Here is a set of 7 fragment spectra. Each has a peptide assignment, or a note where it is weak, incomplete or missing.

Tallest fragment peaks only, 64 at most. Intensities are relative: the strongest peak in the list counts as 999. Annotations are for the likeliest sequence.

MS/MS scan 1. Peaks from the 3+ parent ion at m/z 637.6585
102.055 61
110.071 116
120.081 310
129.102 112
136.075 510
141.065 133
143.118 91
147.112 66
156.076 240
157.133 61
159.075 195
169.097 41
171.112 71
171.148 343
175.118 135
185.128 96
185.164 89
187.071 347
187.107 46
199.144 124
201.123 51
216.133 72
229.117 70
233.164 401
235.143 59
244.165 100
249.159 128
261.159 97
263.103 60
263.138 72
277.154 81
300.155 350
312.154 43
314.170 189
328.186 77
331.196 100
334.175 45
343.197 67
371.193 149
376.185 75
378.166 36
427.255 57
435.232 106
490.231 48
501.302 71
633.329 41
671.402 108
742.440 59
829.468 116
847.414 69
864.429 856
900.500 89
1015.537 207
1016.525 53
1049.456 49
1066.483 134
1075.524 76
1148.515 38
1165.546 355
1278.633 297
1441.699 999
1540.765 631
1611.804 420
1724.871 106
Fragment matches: nothing assigned
Candidates, best first: no confident match
Measured neutral mass: 1909.954 Da

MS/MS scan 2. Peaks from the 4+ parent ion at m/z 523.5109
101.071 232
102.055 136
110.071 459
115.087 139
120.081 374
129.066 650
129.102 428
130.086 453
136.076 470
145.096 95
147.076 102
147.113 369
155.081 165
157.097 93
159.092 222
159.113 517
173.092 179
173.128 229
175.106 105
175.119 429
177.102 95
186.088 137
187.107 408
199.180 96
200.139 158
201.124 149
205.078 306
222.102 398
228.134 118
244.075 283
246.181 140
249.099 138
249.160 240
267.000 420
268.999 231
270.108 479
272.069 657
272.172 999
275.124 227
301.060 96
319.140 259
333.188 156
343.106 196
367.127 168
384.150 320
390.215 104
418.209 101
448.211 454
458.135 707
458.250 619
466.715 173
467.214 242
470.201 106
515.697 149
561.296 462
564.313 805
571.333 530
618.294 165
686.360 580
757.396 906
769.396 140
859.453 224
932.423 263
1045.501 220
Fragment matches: 147.113 (y1 +K) | 246.181 (y2 +V) | 564.313 (y5 +GFN) | 275.124 (b2 +HH) | 618.294 (b5 +ETL) | 932.423 (b8 +EQG) | 466.715 (b8 2+) | 1045.501 (b9 +L) | 129.102 (y1-H2O) | 130.086 (y1-NH3) | 101.071 (imm(Q)) | 102.055 (imm(E)) | 110.071 (imm(H)) | 120.081 (imm(F))
Candidates, best first:
- HHETLEQGLPGDNVGFNVK [0.90]
PTMs: none | Elemental formula: C91H139N27O30 | Measured neutral mass: 2090.014 Da | Specificity: one end was not made by the enzyme

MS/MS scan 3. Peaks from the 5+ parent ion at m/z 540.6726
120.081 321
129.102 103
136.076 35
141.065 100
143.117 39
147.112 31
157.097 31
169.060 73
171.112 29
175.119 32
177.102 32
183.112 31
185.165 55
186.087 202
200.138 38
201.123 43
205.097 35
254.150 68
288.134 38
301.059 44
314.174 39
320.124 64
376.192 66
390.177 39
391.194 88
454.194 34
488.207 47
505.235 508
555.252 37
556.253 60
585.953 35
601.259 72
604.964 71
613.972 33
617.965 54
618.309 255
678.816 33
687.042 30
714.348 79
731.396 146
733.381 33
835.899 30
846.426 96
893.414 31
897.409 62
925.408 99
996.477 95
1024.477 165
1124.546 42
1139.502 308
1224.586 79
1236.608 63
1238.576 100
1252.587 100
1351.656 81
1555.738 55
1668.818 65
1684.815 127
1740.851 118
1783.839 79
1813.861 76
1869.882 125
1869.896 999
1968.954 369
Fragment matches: 391.194 (y3 +SRE) | 505.235 (y4 +N) | 618.309 (y5 +I) | 731.396 (y6 +I) | 846.426 (y7 +D) | 678.816 (y11 2+) | 1684.815 (y14 +SLK) | 585.953 (y15 3+ +A) | 604.964 (y16 3+ +G) | 1869.896 (y17 +G) | 186.087 (b2 +AN) | 1968.954 (b19) | 488.207 (y4-NH3) | 169.060 (b2-NH3) | 454.194 (b5-NH3) | 601.259 (b6-NH3) | 714.348 (b7-NH3) | 129.102 (int(VG-CO)) | 157.097 (int(VG)) | 177.102 (int(GF-CO)) | 183.112 (int(SL-H2O)) | 201.123 (int(SL)) | 205.097 (int(GF)) | 320.124 (int(DGF)) | 120.081 (imm(F))
Candidates, best first:
- ANIDGFLVGGASLKPEFVDIINSRE plus a calcium ion in place of two protons (+37.947 Da), site not determined [0.40]
Measured neutral mass: 2698.327 Da

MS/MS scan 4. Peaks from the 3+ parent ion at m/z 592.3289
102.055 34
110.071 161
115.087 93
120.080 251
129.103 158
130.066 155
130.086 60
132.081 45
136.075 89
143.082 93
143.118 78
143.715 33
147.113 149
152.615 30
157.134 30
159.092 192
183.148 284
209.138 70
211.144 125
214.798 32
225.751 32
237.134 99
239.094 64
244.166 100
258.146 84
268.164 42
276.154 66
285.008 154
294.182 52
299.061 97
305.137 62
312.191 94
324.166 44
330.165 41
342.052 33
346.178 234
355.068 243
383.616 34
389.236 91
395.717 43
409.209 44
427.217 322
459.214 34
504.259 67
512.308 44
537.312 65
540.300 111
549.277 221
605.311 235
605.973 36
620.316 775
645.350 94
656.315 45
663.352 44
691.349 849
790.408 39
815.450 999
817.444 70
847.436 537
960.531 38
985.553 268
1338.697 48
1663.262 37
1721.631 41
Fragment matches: nothing assigned
Candidates, best first: unidentified
Measured neutral mass: 1773.965 Da

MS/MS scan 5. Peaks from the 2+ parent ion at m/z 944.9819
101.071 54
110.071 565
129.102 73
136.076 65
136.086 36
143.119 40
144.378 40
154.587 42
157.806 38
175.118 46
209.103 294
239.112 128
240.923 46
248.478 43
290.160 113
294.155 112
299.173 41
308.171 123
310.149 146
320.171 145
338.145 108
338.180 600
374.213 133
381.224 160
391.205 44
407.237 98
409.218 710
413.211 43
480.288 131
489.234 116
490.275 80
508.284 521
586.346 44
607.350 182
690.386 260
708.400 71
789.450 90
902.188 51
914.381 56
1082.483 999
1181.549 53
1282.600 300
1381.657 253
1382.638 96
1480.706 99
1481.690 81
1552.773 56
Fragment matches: 175.118 (y1 +R) | 374.213 (y3 +AQ) | 489.234 (y4 +D) | 1082.483 (y9) | 1181.549 (y10 +V) | 1282.600 (y11 +T) | 1381.657 (y12 +V) | 338.180 (b3 +VTH) | 409.218 (b4 +A) | 508.284 (b5 +V) | 607.350 (b6 +V) | 708.400 (b7 +T) | 320.171 (b3-H2O) | 391.205 (b4-H2O) | 490.275 (b5-H2O) | 690.386 (b7-H2O) | 789.450 (b8-H2O) | 381.224 (a4) | 480.288 (a5) | 209.103 (int(HA)) | 239.112 (int(TH)) | 308.171 (int(HAV)) | 310.149 (int(THA)) | 407.237 (int(HAVV)) | 101.071 (imm(Q)) | 110.071 (imm(H)) | 136.076 (imm(Y))
Candidates, best first:
- VTHAVVTVPAYFDDAQR [0.99]
PTMs: none | Elemental formula: C85H129N23O26 | Measured neutral mass: 1887.949 Da | Specificity: one end was not made by the enzyme

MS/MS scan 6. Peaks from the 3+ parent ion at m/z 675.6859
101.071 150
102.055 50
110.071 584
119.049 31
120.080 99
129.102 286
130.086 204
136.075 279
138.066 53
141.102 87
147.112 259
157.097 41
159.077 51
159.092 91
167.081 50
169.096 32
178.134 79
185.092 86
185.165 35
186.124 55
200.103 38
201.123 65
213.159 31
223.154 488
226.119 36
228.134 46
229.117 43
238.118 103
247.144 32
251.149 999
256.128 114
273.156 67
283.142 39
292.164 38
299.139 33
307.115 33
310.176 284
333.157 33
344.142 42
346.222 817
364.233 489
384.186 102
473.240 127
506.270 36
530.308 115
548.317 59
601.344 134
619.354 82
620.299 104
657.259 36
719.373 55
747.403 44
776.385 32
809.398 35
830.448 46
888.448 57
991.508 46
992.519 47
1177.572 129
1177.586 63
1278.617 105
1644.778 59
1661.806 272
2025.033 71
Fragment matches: 147.112 (y1 +K) | 310.176 (y2 +Y) | 473.240 (y3 +Y) | 620.299 (y4 +F) | 719.373 (y5 +V) | 991.508 (y7 +SK[+57.0215]) | 1177.586 (y9 +GE) | 1278.617 (y10 +T) | 1661.806 (y14) | 251.149 (b2 +HL) | 364.233 (b3 +I) | 548.317 (b5 +PS) | 619.354 (b6 +A) | 747.403 (b7 +Q) | 129.102 (y1-H2O) | 130.086 (y1-NH3) | 292.164 (y2-H2O) | 1644.778 (y14-NH3) | 346.222 (b3-H2O) | 530.308 (b5-H2O) | 601.344 (b6-H2O) | 830.448 (b8-H2O) | 888.448 (b9-NH3) | 223.154 (a2) | 2025.033 (precursor) | 157.097 (int(PS-CO)) | 159.077 (int(SA)) | 167.081 (int(PS-H2O)) | 185.092 (int(PS)) | 200.103 (int(AQ)) | 238.118 (int(PSA-H2O)) | 247.144 (int(VF)) | 256.128 (int(PSA)) | 273.156 (int(SK[+57.0215])) | 384.186 (int(PSAQ)) | 101.071 (imm(Q)) | 102.055 (imm(E)) | 110.071 (imm(H)) | 120.080 (imm(F)) | 136.075 (imm(Y)) | 992.519 (y7 isotope)
Candidates, best first:
- HLIPSAQTGESK[+57.0215]VFYYK [0.70]
Measured neutral mass: 2024.036 Da

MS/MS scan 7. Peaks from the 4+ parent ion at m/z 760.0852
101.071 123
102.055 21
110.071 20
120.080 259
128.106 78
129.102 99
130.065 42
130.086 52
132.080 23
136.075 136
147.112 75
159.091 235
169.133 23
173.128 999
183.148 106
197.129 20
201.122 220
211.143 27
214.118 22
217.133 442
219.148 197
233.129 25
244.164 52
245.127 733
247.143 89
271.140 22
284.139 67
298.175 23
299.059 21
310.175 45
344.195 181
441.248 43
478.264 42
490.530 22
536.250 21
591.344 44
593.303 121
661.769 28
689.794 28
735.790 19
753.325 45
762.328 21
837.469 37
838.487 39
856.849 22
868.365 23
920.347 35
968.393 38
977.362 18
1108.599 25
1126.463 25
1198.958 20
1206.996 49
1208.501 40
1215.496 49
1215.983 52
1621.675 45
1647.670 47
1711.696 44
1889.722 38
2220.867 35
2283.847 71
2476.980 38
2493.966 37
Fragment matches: 147.112 (y1 +K) | 310.175 (y2 +Y) | 593.303 (y4 +PW) | 753.325 (y5 +C[+57.0215]) | 920.347 (y15 2+) | 977.362 (y16 2+ +N) | 2283.847 (y19 +SGW) | 1198.958 (y20 2+ +I) | 2493.966 (y21 +P) | 201.122 (b2 +TV) | 298.175 (b3 +P) | 129.102 (y1-H2O) | 130.086 (y1-NH3) | 1889.722 (y16-CH4SO) | 2476.980 (y21-NH3) | 173.128 (a2) | 169.133 (int(VP-CO)) | 183.148 (int(PI-CO)) | 197.129 (int(VP)) | 211.143 (int(PI)) | 217.133 (int(PF-CO)) | 219.148 (int(FV-CO)) | 245.127 (int(PF)) | 247.143 (int(FV)) | 284.139 (int(PW)) | 344.195 (int(VPF)) | 441.248 (int(PFVP)) | 102.055 (imm(E)) | 120.080 (imm(F)) | 136.075 (imm(Y)) | 159.091 (imm(W))
Candidates, best first:
- TVPFVPISGWNGDNM[+15.9949]IEASTNC[+57.0215]PWYK with a calcium ion in place of two protons (+37.947 Da) (unlocalised) [0.40]
Measured neutral mass: 3036.312 Da

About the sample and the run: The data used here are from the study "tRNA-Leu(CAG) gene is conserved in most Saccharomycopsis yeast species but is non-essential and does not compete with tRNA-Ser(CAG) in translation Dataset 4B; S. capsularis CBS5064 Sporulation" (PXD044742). Organism: Saccharomycopsis capsularis. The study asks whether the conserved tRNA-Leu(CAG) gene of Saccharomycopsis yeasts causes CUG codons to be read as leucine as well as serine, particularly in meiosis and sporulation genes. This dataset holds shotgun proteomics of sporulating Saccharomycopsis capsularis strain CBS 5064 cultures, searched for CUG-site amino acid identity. Proteins were digested with trypsin. Instrument for these spectra: Q Exactive. Note that fragments of known charge are reported as if singly charged.